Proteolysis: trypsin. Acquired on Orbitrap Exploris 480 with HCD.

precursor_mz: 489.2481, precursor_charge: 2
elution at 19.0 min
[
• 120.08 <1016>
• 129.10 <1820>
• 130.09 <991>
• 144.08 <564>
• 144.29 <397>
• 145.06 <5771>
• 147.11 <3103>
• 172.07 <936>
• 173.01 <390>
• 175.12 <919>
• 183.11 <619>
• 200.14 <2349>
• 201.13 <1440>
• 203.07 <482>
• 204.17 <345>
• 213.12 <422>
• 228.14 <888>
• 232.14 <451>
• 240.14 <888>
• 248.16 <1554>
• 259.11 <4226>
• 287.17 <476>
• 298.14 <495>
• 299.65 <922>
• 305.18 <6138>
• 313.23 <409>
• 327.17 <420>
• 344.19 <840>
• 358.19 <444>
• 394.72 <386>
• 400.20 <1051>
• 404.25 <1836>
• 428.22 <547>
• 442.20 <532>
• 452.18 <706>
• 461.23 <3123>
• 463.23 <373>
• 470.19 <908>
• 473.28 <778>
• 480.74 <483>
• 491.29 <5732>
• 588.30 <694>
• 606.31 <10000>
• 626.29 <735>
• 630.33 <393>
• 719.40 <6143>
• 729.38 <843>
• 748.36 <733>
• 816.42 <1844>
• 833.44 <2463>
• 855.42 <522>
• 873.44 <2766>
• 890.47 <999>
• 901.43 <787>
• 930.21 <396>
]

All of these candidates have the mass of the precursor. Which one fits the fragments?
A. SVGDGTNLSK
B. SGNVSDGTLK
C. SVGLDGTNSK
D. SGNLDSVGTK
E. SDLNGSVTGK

Option D.

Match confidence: 0.99
Ion assignments: 129.10 is y1-H2O+; 130.09 is y1-NH3+; 144.08 is internal-GN-CO; 145.06 is b2+; 147.11 is y1+; 172.07 is internal-GN; 200.14 is internal-NL-CO; 203.07 is internal-DS; 228.14 is internal-NL; 248.16 is y2+; 259.11 is b3+; 287.17 is y3-H2O+; 305.18 is y3+; 404.25 is y4+; 470.19 is b5-NH3+; 473.28 is y5-H2O+; 480.74 is p-NH3++; 491.29 is y5+; 588.30 is y6-H2O+; 606.31 is y6+; 719.40 is y7+; 816.42 is y8-NH3+; 833.44 is y8+; 873.44 is y9-NH3+; 890.47 is y9+